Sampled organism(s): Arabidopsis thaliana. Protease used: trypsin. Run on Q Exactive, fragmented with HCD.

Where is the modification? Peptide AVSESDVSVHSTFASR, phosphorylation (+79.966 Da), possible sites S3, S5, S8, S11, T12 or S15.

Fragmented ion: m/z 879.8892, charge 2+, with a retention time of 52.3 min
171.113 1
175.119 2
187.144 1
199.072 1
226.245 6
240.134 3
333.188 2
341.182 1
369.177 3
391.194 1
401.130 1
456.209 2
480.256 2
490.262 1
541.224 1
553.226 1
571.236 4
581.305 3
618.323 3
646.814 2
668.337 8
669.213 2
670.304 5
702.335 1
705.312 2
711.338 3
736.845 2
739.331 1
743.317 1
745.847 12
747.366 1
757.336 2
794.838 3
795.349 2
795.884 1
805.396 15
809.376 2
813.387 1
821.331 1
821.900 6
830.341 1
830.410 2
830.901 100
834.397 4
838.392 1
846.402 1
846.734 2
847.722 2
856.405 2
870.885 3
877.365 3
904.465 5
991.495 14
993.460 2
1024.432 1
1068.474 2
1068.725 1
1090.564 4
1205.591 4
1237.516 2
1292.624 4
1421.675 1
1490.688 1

y12++ at 646.814, y13++ at 711.338 and y12+ at 1292.624: consistent with S3, not with S5. y9+ at 991.495, y10+ at 1090.564 and y11+ at 1205.591 can be explained by S3 but not by S8. When tested against y6+ at 668.337, y7+ at 805.396 and y9+ at 991.495, the placement at S3 holds and the placement at S11 does not. With the modification at S3, the peptide reads AVS[+79.9663]ESDVSVHSTFASR.

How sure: almost certain
Peaks accounted for: 171.113 (b2+); 175.119 (y1+); 240.134 (b3-H3PO4+); 333.188 (y3+); 369.177 (b4-H3PO4+); 456.209 (b5-H3PO4+); 480.256 (y4+); 571.236 (b6-H3PO4+); 581.305 (y5+); 646.814 (y12++); 668.337 (y6+); 669.213 (b6+); 670.304 (b7-H3PO4+); 702.335 (y13-H2O++); 711.338 (y13++); 745.847 (y14-H3PO4++); 757.336 (b8-H3PO4+); 794.838 (y14++); 805.396 (y7+); 830.901 (prec-H3PO4++); 856.405 (b9-H3PO4+); 870.885 (prec-H2O++); 904.465 (y8+); 991.495 (y9+); 993.460 (b10-H3PO4+); 1090.564 (y10+); 1205.591 (y11+); 1292.624 (y12+); 1421.675 (y13+); 1490.688 (y14-H3PO4+)